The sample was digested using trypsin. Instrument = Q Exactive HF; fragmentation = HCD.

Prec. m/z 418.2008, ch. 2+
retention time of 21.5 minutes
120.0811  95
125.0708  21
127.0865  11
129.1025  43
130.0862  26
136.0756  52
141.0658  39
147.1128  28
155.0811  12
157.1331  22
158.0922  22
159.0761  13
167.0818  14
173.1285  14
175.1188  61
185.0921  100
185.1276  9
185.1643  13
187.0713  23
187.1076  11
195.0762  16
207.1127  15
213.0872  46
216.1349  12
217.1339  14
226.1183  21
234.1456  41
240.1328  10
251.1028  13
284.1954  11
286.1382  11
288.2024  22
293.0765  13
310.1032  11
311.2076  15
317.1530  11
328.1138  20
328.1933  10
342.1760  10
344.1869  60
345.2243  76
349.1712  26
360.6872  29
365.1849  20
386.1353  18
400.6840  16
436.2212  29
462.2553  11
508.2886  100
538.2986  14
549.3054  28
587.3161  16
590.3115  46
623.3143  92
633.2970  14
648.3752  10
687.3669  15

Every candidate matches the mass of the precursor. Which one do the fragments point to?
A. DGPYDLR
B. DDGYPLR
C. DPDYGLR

Best fit: C
b and y ions matched to peaks: 3 for A, 3 for B and 8 for C.

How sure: 99%
Peak assignments:
- y1, 175.1188
- y2, 288.2024
- y3, 345.2243
- y4, 508.2886
- y5, 623.3143
- y6 2+, 360.6872
- b2, 213.0872
- b3, 328.1138
- y1-NH3, 158.0922
- b2-H2O, 195.0762
- b3-H2O, 310.1032
- a2, 185.0921
- Imm-Y, 136.0756